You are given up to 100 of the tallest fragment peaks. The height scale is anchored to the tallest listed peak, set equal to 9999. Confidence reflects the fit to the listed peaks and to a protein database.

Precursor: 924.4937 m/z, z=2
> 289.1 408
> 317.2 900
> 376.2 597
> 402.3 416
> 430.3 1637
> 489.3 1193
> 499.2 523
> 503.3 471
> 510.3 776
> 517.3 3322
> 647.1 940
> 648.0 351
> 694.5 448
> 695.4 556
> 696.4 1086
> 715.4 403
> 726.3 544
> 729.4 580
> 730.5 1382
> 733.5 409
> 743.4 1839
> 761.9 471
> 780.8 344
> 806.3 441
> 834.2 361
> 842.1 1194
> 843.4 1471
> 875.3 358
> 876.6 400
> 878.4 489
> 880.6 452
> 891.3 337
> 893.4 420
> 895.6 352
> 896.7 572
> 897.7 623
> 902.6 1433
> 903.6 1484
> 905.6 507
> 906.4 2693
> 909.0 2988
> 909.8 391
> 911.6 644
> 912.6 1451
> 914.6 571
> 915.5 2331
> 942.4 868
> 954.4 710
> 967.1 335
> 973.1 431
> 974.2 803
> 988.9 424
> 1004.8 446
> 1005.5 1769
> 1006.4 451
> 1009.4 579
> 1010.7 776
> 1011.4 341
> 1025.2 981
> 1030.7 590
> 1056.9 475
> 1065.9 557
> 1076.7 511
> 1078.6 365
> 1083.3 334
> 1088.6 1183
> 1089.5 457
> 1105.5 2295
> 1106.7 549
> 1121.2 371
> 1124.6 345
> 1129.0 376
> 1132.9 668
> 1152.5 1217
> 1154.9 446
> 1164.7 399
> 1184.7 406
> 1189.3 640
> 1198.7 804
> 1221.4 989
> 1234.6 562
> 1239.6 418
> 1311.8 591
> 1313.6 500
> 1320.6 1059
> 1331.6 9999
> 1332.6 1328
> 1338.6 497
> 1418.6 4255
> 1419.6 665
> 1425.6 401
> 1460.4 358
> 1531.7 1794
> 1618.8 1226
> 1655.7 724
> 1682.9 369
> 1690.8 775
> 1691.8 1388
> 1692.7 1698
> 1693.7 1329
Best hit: [TMT6plex]-SLSPEYVFSVSTFR (0.99)
Modified residues: a TMT 6/10/11-plex tag on the N-terminus | Precursor mass error: +3.3 ppm | Matched intensity: 51% | Backbone bonds with an ion: 11 of 13 | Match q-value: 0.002 | Precursor neutral mass: 1846.973 Da | Termini: one end was not made by the enzyme | Order taken from the database: T12-R14
Peak assignments: 289.1 = a1, 317.2 = b1, 402.3 = a2, 430.3 = b2, 489.3 = a3, 499.2 = b3-H2O, 510.3 = y4, 517.3 = b3, 696.4 = y6, 715.4 = a5, 743.4 = b5, 843.4 = y7, 878.4 = a6, 906.4 = b6, 915.5 = precursor-H2O++, 942.4 = y8, 1005.5 = b7, 1006.4 = b7 isotope, 1105.5 = y9, 1152.5 = b8, 1234.6 = y10, 1239.6 = b9, 1313.6 = y11-H2O, 1320.6 = b10-H2O, 1331.6 = y11, 1332.6 = y11 isotope, 1338.6 = b10, 1418.6 = y12, 1419.6 = y12 isotope, 1425.6 = b11, 1531.7 = y13, 1655.7 = b13-H2O

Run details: Sample: Homo sapiens. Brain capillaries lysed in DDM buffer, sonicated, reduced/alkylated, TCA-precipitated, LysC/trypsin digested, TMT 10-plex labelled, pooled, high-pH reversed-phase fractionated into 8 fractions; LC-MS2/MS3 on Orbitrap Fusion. Peptides were produced with trypsin as the protease. Acquisition: CID on Orbitrap Fusion. Fragment tolerance: 0.5 m/z.